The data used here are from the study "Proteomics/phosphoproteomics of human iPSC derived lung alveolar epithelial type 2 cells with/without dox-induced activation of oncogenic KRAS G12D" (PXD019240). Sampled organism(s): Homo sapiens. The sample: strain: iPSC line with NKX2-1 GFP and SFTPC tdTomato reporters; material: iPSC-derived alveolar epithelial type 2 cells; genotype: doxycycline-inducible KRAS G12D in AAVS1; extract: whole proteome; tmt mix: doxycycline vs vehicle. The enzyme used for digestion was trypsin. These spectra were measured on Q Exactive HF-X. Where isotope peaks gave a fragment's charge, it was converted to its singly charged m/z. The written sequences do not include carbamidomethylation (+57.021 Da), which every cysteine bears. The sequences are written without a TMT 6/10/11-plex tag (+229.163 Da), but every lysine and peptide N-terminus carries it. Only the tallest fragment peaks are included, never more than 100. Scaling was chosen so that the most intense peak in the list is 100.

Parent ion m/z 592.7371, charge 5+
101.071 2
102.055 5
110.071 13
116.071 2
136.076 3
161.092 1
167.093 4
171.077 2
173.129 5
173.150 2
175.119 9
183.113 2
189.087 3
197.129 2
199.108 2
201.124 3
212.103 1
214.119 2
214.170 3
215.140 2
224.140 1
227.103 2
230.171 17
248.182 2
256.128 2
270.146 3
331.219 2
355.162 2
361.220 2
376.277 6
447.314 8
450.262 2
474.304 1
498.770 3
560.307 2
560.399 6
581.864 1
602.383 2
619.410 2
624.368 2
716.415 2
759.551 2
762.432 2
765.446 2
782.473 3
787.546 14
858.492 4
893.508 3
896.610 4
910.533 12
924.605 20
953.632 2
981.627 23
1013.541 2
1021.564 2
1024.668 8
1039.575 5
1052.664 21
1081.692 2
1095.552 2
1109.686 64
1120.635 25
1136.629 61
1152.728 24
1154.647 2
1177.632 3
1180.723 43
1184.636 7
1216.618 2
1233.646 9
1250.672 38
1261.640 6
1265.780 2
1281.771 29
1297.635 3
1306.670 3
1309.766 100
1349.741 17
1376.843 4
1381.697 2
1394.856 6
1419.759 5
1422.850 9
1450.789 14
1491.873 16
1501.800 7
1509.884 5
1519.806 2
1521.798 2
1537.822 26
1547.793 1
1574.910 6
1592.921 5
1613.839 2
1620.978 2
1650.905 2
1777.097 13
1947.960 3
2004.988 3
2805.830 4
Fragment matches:
101.071	Imm-Q
102.055	Imm-E
110.071	Imm-H
136.076	Imm-Y
161.092	int. ST-CO
171.077	int. ST-H2O
173.129	int. IS-CO
175.119	y1
183.113	int. IS-H2O
189.087	int. ST
199.108	int. PE-CO
201.124	int. IS
212.103	int. NP
214.119	int. VN
227.103	int. PE
230.171	intact tag
331.219	b1
355.162	int. PEQ
560.307	y7-NH3(2+)
581.864	b8-H2O(2+)
602.383	y3-NH3
619.410	y3
759.551	a3
765.446	y4-NH3
782.473	y4
787.546	b3
893.508	y5-NH3
896.610	a4
910.533	y5
924.605	b4
953.632	a5
981.627	b5
1021.564	y6-H2O
1024.668	a6
1039.575	y6
1052.664	b6
1081.692	a7
1109.686	b7
1136.629	y7
1152.728	a8
1180.723	b8
1233.646	y8-NH3
1250.672	y8
1281.771	a9
1309.766	b9
1349.741	y9
1394.856	a10
1422.850	b10
1450.789	y10
1491.873	b11-H2O
1509.884	b11
1519.806	y11-H2O
1537.822	y11
1592.921	b12-H2O
1650.905	y12
Match: TVKHGAGAEISTVNPEQYSKR (99%)
PTMs: only the fixed ones
Calculated monoisotopic mass: 2958.6496 Da
Precursor mass error: -0.1 ppm
Bond coverage: 18 of 20
Precursor neutral mass: 2958.649 Da
Stretches of unproven order: V2-K3, S19-K20